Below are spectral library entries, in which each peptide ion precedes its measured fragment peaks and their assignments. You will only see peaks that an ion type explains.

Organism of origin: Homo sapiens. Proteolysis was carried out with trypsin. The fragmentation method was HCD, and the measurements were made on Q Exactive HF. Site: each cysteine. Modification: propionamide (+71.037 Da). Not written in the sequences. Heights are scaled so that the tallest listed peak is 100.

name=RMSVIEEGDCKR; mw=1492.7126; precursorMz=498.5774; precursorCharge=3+
m/z (Th),Abund [%],ion
104.053,26,Imm-M
175.119,74,y_1
239.132,35,y_3(2+)
375.181,17,b_3
380.674,16,y_6-18(2+)
446.254,35,a_4
474.248,100,b_4
477.259,26,y_3
559.334,25,a_5
587.332,69,b_5
688.380,10,a_6
716.379,38,b_6
760.339,8,y_6-18
778.349,55,y_6
845.423,8,b_7
907.389,29,y_7
END
Posterior probability: 0.99

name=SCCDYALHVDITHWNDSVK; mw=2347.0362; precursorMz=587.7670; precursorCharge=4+
m/z (Th),Abund [%],ion
234.090,100,a_2
262.085,47,b_2
333.213,29,y_3
348.191,24,int(YAL)
443.215,23,y_7(2+)
453.142,20,int(CDY)
562.281,35,y_5
657.321,23,y_11(2+)
696.323,19,y_17(3+)
725.856,33,y_12(2+)
726.358,38,y_12(2+)+i
732.316,22,b_12(2+)
748.359,76,y_6
885.421,39,y_7
986.471,33,y_8
1214.573,33,y_10
1313.642,20,y_11
END
Posterior probability: 0.99

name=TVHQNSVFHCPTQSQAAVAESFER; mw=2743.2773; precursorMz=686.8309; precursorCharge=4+
m/z (Th),Abund [%],ion
198.087,6,int(QS-18)
201.123,5,b_2
216.097,14,int(QS)
338.183,15,b_3
451.234,4,y_3
538.260,35,y_4
612.784,5,b_10(2+)
613.290,12,int(PTQSQA)
649.295,6,b_6-18
667.302,50,y_5
702.825,25,b_12-18(2+)
711.831,18,b_12(2+)
720.333,4,y_6-18
738.339,100,y_6
766.856,7,b_13-18(2+)
767.359,11,b_13-18(2+)+i
775.861,19,b_13(2+)
810.874,15,b_14-17(2+)
819.382,15,b_14(2+)
837.406,57,y_7
874.399,12,b_15-18(2+)
883.402,21,b_15(2+)
908.444,30,y_8
910.418,5,b_16-17(2+)
918.921,17,b_16(2+)
945.941,6,b_17-17(2+)
954.445,15,b_17(2+)
954.946,21,b_17(2+)+i
979.483,26,y_9
1050.513,11,b_9
1224.543,12,b_10
END
Posterior probability: 0.90

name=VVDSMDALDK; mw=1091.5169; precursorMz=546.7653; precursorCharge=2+
m/z (Th),Abund [%],ion
84.081,30,Imm-K-17
86.097,80,Imm-L/I
88.040,5,Imm-D
104.053,12,Imm-M
129.102,32,y_1-18
130.086,13,y_1-17
147.112,22,y_1
171.149,100,a_2
199.144,27,b_2
262.138,14,y_2
375.223,9,y_3
446.261,9,y_4
449.131,7,int(DSMD)
561.287,6,y_5
779.355,8,y_7
894.384,31,y_8
END
Posterior probability: 0.99